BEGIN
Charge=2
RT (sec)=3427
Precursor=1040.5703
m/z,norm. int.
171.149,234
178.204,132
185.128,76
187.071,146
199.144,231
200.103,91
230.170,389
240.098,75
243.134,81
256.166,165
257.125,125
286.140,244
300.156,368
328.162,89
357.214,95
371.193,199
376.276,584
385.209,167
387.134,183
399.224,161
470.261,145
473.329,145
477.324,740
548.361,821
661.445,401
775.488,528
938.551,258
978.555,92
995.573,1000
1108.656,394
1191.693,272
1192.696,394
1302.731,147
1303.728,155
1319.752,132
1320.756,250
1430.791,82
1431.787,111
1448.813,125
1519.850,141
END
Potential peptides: {"VVGELAQQM[Oxidation]IGYNLATK[TMT6plex]": 0.99}
Formula: C89[13C]4H155N22[15N]O28S
Theoretical neutral mass: 2079.1237 Da
Backbone bonds with an ion: 11 of 16
Source protein: Succinate--CoA ligase [GDP-forming] subunit beta, mitochondrial (Suclg2, Q9Z2I8)
Observed mass: 2079.126 Da
Interpreted peaks: a2 at 171.149; internal LA at 185.128; internal GE at 187.071; b2 at 199.144; internal AQ at 200.103; intact tag at 230.170; internal EL at 243.134; b3 at 256.166; internal QQ at 257.125; internal VGE at 286.140; internal GEL at 300.156; internal AQQ at 328.162; a4 at 357.214; internal GELA at 371.193; y1 at 376.276; b4 at 385.209; internal VGEL at 399.224; y2 at 477.324; y3 at 548.361; y4 at 661.445; y5 at 775.488; y6 at 938.551; y7-NH3 at 978.555; y7 at 995.573; y8 at 1108.656; y9-CH4SO at 1191.693; y9-CH4SO isotope at 1192.696; y10-CH4SO at 1319.752

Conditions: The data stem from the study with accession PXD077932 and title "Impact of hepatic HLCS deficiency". Sample organism: Mus musculus. Recorded for this sample: run type: fraction series; material: liver; genotype: Hlcs floxed; time: 24 h fasted; tmt mix: eGFP-injected control and iCre-injected Hlcs liver knockout; fraction: 3. The proteins had been digested by trypsin. Instrument used: Orbitrap Fusion Lumos. Fragmentation used: HCD.